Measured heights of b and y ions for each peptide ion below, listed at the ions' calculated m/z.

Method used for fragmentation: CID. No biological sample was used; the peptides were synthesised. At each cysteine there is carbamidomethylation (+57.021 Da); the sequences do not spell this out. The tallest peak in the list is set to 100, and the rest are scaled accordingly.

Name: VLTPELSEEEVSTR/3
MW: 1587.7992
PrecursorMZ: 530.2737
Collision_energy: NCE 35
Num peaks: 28
175.119 4 y1
182.103 1 y3 2+
213.160 2 b2
231.637 8 y4 2+
276.167 16 y2
296.158 6 y5 2+
314.207 2 b3
360.680 20 y6 2+
363.199 100 y3
411.260 1 b4
425.201 8 y7 2+
462.267 63 y4
468.717 7 y8 2+
525.259 1 y9 2+
540.303 3 b5
589.780 3 y10 2+
591.310 49 y5
638.307 3 y11 2+
653.387 10 b6
688.831 9 y12 2+
720.352 20 y6
740.419 2 b7
849.395 3 y7
869.461 2 b8
936.427 1 y8
998.504 1 b9
1127.547 3 b10
1178.554 1 y10

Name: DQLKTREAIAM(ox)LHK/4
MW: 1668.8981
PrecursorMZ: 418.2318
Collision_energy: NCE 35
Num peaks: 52
133.090 5 y3 3+
142.589 1 y2 2+
147.113 6 y1
182.102 1 y4 3+
199.132 2 y3 2+
243.140 1 b4 2+
243.476 1 y6 3+
244.093 21 b2
248.145 2 b6 3+
267.155 2 y7 3+
272.649 4 y4 2+
284.172 7 y2
291.159 1 b7 3+
293.663 1 b5 2+
308.168 7 y5 2+
310.169 3 y8 3+
314.838 1 b8 3+
357.177 7 b3
362.203 6 y9 3+
364.710 11 y6 2+
371.714 4 b6 2+
376.212 1 b10 3+
395.885 11 y10 3+
397.256 17 y3
400.228 27 y7 2+
425.224 2 b11 3+
436.235 3 b7 2+
464.750 100 y8 2+
471.754 20 b8 2+
476.278 36 y12 3+
485.272 3 b4
508.605 11 b13 3+
518.964 8 y13 3+
528.296 27 b9 2+
544.291 12 y4
563.814 21 b10 2+
586.320 5 b5
593.324 19 y10 2+
615.328 10 y5
637.332 6 b11 2+
657.372 3 y11 2+
693.874 4 b12 2+
713.914 1 y12 2+
728.412 1 y6
742.421 1 b6
762.404 1 b13 2+
799.449 1 y7
871.463 1 b7
928.492 1 y8
942.500 1 b8
1055.584 1 b9
1126.621 1 b10

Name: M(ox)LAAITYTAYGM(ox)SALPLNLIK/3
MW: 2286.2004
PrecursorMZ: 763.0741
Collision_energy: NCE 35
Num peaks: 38
244.166 4 y4 2+
260.197 3 y2
261.127 5 b2
332.164 5 b3
349.234 7 y6 2+
373.281 5 y3
403.201 11 b4
405.776 2 y7 2+
441.295 2 y8 2+
484.811 5 y9 2+
487.324 6 y4
516.285 28 b5
558.328 6 y10 2+
586.839 15 y11 2+
600.408 6 y5
617.333 12 b6
668.371 12 y12 2+
697.461 100 y6
703.889 24 y13 2+
754.413 59 y14 2+
780.396 7 b7
810.545 53 y7
835.945 17 y15 2+
881.444 22 b8
881.582 22 y8
943.011 11 y17 2+
952.481 14 b9
968.614 15 y9
1014.048 13 y19 2+
1115.544 16 b10
1115.649 16 y10
1172.566 16 b11
1172.671 16 y11
1335.734 9 y12
1406.633 3 b13
1406.771 3 y13
1477.670 4 b14
1590.754 7 b15

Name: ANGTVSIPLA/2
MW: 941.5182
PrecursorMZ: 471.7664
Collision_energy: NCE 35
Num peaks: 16
186.087 1 b2
203.139 5 y2
243.109 11 b3
300.192 72 y3
344.156 16 b4
413.276 70 y4
443.225 100 b5
500.308 74 y5
530.257 39 b6
599.376 6 y6
643.341 21 b7
700.424 3 y7
740.394 7 b8
757.445 1 y8
853.478 11 b9
871.488 1 y9

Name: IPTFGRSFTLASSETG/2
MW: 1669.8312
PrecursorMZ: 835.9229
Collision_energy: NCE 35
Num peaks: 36
306.130 2 y3
312.192 3 b3
393.162 5 y4
459.260 3 b4
480.194 11 y5
504.269 7 b9 2+
516.282 2 b5
551.231 19 y6
578.286 1 y11 2+
596.330 9 b11 2+
606.796 4 y12 2+
639.846 9 b12 2+
664.315 16 y7
672.383 10 b6
680.331 5 y13 2+
683.362 13 b13 2+
730.854 13 y14 2+
747.883 86 b14 2+
759.415 12 b7
765.362 14 y8
779.381 57 y15 2+
798.407 100 b15 2+
906.483 21 b8
912.431 3 y9
999.463 3 y10
1007.531 28 b9
1120.615 62 b10
1155.564 5 y11
1191.652 78 b11
1212.585 12 y12
1278.684 30 b12
1359.654 6 y13
1365.716 11 b13
1460.702 8 y14
1494.759 5 b14
1557.754 1 y15

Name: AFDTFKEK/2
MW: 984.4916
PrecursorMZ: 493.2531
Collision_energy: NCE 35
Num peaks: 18
147.113 5 y1
219.113 25 b2
276.155 9 y2
276.163 9 y4 2+
326.687 1 y5 2+
334.140 18 b3
384.200 22 y6 2+
404.250 8 y3
420.200 1 b7 2+
435.187 11 b4
457.735 34 y7 2+
551.319 18 y4
582.256 7 b5
652.366 35 y5
710.351 10 b6
767.393 100 y6
839.393 29 b7
914.462 3 y7

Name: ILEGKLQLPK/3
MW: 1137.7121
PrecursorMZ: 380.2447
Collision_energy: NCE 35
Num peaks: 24
147.113 1 y1
227.175 14 b2
243.158 1 y4 2+
244.166 1 y2
271.171 1 b5 2+
299.700 1 y5 2+
356.218 1 b3
357.250 1 y3
363.747 1 y6 2+
391.742 1 b7 2+
392.258 9 y7 2+
413.239 1 b4
448.284 44 b8 2+
456.779 100 y8 2+
485.308 1 y4
496.811 1 b9 2+
513.321 24 y9 2+
541.334 1 b5
598.392 1 y5
654.419 1 b6
726.487 1 y6
782.477 1 b7
783.509 1 y7
895.561 1 b8

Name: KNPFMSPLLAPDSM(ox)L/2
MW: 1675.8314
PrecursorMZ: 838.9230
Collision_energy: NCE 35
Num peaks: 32
243.145 1 b2
279.137 2 y2
340.198 1 b3
366.169 4 y3
458.241 1 b8 2+
481.196 1 y4
487.266 1 b4
550.302 1 b10 2+
578.249 89 y5
598.828 1 b11 2+
618.307 15 b5
649.286 62 y6
656.342 1 b12 2+
699.858 2 b13 2+
705.339 14 b6
762.370 8 y7
773.376 18 b14 2+
802.392 1 b7
875.454 1 y8
915.476 12 b8
972.507 20 y9
1028.560 62 b9
1059.539 21 y10
1099.597 100 b10
1190.580 3 y11
1196.650 1 b11
1311.677 4 b12
1337.648 1 y12
1398.709 2 b13
1434.701 6 y13
1545.744 1 b14
1548.744 1 y14

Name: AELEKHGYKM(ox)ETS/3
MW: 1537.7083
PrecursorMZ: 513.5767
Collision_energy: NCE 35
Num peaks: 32
201.087 19 b2
207.098 1 y2
286.158 1 b5 2+
306.139 1 y5 2+
314.171 3 b3
336.140 1 y3
354.687 4 b6 2+
383.198 2 b7 2+
387.671 1 y6 2+
416.181 2 y7 2+
443.214 6 b4
464.730 3 b8 2+
483.176 1 y4
484.711 13 y8 2+
528.777 1 b9 2+
548.758 15 y9 2+
571.309 1 b5
602.295 1 b10 2+
611.271 3 y5
613.280 14 y10 2+
666.816 13 b11 2+
669.822 100 y11 2+
708.367 10 b6
717.340 29 b12 2+
734.343 13 y12 2+
765.389 1 b7
774.334 2 y6
831.355 7 y7
928.452 1 b8
968.414 4 y8
1056.547 1 b9
1096.509 1 y9

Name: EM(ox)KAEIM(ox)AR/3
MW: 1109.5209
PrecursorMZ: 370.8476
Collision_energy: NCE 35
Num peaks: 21
175.119 40 y1
197.099 16 y3 2+
203.094 1 b3 2+
246.156 33 y2
253.641 39 y4 2+
277.085 4 b2
303.134 1 b5 2+
318.163 6 y5 2+
353.681 15 y6 2+
359.676 54 b6 2+
393.191 100 y3
405.180 3 b3
417.729 19 y7 2+
433.193 2 b7 2+
468.712 24 b8 2+
476.217 5 b4
491.246 13 y8 2+
506.276 36 y4
635.318 1 y5
706.355 1 y6
865.379 1 b7

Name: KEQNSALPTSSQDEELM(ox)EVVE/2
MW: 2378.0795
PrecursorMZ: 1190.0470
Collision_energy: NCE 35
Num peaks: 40
346.197 1 y3
386.203 2 b3
475.240 2 y4
500.246 2 b4
572.286 1 b11 2+
587.278 3 b5
622.275 3 y5
636.315 1 b12 2+
658.315 12 b6
735.359 3 y6
758.350 1 b14 2+
771.400 100 b7
822.871 1 b15 2+
864.402 2 y7
868.452 2 b8
879.413 1 b16 2+
952.931 5 b17 2+
969.500 12 b9
993.445 3 y8
1017.452 14 b18 2+
1056.532 9 b10
1066.986 51 b19 2+
1108.471 14 y9
1116.521 60 b20 2+
1143.564 5 b11
1236.530 2 y10
1271.623 6 b12
1323.562 4 y11
1386.650 6 b13
1410.594 4 y12
1511.642 1 y13
1515.692 6 b14
1608.695 86 y14
1644.735 5 b15
1721.779 8 y15
1757.819 6 b16
1792.816 2 y16
1879.848 1 y17
1904.854 3 b17
1993.891 1 y18

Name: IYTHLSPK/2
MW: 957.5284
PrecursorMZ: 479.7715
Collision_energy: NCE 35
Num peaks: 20
147.113 1 y1
244.166 7 y2
258.134 1 b4 2+
277.155 17 b2
291.174 3 y5 2+
314.676 1 b5 2+
331.198 17 y3
341.698 20 y6 2+
358.192 1 b6 2+
378.202 5 b3
406.719 1 b7 2+
423.229 22 y7 2+
444.282 10 y4
515.261 6 b4
581.341 16 y5
628.345 12 b5
682.388 100 y6
715.377 9 b6
812.430 2 b7
845.452 17 y7

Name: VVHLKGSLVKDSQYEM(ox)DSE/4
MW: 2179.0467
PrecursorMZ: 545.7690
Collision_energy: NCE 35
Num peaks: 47
193.132 1 b5 3+
199.144 51 b2
212.139 1 b6 3+
225.147 1 b4 2+
235.092 56 y2
241.150 4 b7 3+
289.195 8 b5 2+
317.705 3 b6 2+
336.203 21 b3
350.119 20 y3
354.566 2 b10 3+
361.221 9 b7 2+
417.763 18 b8 2+
421.919 9 b12 3+
449.287 14 b4
464.605 66 b13 3+
467.298 50 b9 2+
497.155 32 y4
518.959 31 b14 3+
531.345 8 b10 2+
577.382 16 b5
588.859 21 b11 2+
615.624 18 y16 3+
624.240 28 y10 2+
626.197 27 y5
632.375 20 b12 2+
634.404 48 b6
661.311 14 y17 3+
694.333 9 y18 3+
696.404 51 b13 2+
721.436 19 b7
730.316 6 y12 2+
773.833 3 y13 2+
777.936 58 b14 2+
789.261 4 y6
802.343 3 y14 2+
834.520 9 b8
842.457 100 b15 2+
866.391 4 y15 2+
915.975 24 b16 2+
917.319 8 y7
922.933 1 y16 2+
933.588 7 b9
973.488 28 b17 2+
991.462 1 y17 2+
1119.378 1 y9
1263.742 1 b12

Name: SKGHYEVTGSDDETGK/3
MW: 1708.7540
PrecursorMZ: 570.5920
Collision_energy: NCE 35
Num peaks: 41
204.134 1 y2
216.134 3 b2
273.156 1 b3
287.143 2 b5 2+
305.182 7 y3
332.643 1 y6 2+
351.664 24 b6 2+
376.159 3 y7 2+
401.198 74 b7 2+
404.670 5 y8 2+
410.215 11 b4
434.225 13 y4
451.722 67 b8 2+
455.193 21 y9 2+
480.233 32 b9 2+
504.728 7 y10 2+
523.749 18 b10 2+
549.251 17 y5
573.278 1 b5
581.262 6 b11 2+
638.776 11 b12 2+
650.781 8 y12 2+
664.278 25 y6
702.321 18 b6
703.297 18 b13 2+
719.310 1 y13 2+
747.821 18 y14 2+
751.310 36 y7
753.821 6 b14 2+
782.332 6 b15 2+
801.389 34 b7
808.332 100 y8
811.868 1 y15 2+
902.437 7 b8
909.380 53 y9
959.458 2 b9
1008.448 9 y10
1046.490 1 b10
1137.491 1 y11
1161.517 1 b11
1300.554 1 y12